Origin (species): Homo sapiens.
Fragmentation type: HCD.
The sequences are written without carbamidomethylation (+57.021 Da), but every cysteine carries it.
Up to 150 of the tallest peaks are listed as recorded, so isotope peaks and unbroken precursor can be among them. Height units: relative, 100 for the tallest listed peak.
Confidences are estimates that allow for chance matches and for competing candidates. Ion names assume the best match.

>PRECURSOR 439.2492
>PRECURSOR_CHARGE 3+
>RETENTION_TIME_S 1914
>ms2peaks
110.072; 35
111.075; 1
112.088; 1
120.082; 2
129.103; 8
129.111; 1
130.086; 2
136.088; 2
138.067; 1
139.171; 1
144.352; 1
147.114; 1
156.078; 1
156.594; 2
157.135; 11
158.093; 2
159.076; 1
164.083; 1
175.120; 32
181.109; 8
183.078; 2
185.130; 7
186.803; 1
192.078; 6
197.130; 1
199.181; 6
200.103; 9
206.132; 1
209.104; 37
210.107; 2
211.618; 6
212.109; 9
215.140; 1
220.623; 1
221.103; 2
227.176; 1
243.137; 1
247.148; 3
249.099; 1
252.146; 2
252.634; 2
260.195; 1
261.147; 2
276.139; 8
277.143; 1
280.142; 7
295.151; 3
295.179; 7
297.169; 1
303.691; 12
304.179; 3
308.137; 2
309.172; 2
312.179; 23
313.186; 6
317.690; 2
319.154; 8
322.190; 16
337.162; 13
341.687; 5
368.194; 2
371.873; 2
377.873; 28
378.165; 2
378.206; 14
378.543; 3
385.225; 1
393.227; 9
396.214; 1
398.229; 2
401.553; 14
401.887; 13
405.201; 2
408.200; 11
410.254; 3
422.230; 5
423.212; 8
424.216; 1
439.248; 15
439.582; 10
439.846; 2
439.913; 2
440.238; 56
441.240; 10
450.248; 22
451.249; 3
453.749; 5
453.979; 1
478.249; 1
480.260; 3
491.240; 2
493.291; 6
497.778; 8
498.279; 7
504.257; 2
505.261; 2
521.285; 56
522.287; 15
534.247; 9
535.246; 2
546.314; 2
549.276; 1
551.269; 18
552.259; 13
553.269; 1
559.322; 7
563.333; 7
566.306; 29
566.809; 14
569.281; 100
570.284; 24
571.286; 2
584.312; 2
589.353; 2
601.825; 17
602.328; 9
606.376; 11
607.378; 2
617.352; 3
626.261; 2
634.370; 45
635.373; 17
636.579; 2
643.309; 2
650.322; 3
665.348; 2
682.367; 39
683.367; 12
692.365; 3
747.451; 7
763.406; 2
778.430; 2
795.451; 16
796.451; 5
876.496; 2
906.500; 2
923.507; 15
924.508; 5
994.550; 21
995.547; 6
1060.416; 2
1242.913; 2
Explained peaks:
y1 +R 175.120
y2 +H 312.179
y2^2+ 156.594
y3^2+ +Q 220.623
y4 +E 569.281
y5 +L 682.367
y5^2+ 341.687
y6 +L 795.451
y6^2+ 398.229
y7 +Q 923.507
y8 +A 994.550
y8^2+ 497.778
y9^2+ +H 566.306
y9^3+ 377.873
y10^2+ +A 601.825
y10^3+ 401.553
b2 +IA 185.130
b3 +H 322.190
b4 +A 393.227
b5 +Q 521.285
b5^2+ 261.147
b6 +L 634.370
b6^2+ 317.690
b7 +L 747.451
b8 +E 876.496
y1-NH3 158.093
y2-NH3 295.151
y3-H2O 422.230
y3-NH3 423.212
y3-NH3^2+ 212.109
y4-H2O 551.269
y4-NH3 552.259
y4-H2O^2+ 276.139
y6-NH3 778.430
y7-NH3^2+ 453.749
b3-H2O 304.179
b5-NH3 504.257
b5-NH3^2+ 252.634
b6-NH3^2+ 309.172
a2 157.135
a5 493.291
a6 606.376
parent^3+ 439.248
internal AH-CO 181.109
internal LL-CO 199.181
internal AQ 200.103
internal AH 209.104
internal LE-CO 215.140
internal LL 227.176
internal LE 243.137
internal AHA 280.142
internal AQL 313.186
internal HAQ 337.162
internal AHAQ 408.200
internal HAQL 450.248
imm. H 110.072
imm. R-NH3 112.088
imm. H 13C 111.075
internal AH 13C 210.107
y9^3+ 13C 378.206
y9^3+ 13C2 378.543
y10^3+ 13C 401.887
y3-NH3 13C 424.216
parent^3+ 13C 439.582
parent^3+ 13C2 439.913
internal HAQL 13C 451.249
y8^2+ 13C 498.279
b5 13C 522.287
y9^2+ 13C 566.809
y4 13C 570.284
y4 13C2 571.286
y10^2+ 13C 602.328
a6 13C 607.378
b6 13C 635.373
y5 13C 683.367
y6 13C 796.451
y7 13C 924.508
y8 13C 995.547
Proposed sequence: IAHAQLLEQHR
Posterior probability: 0.99
Calculated mass: 1314.7157 Da
Matched intensity: 81%
Bond coverage: 10 of 10
Protein match: Multifunctional protein CAD (CAD, P27708)
Species: Homo sapiens
Measured neutral mass: 1314.726 Da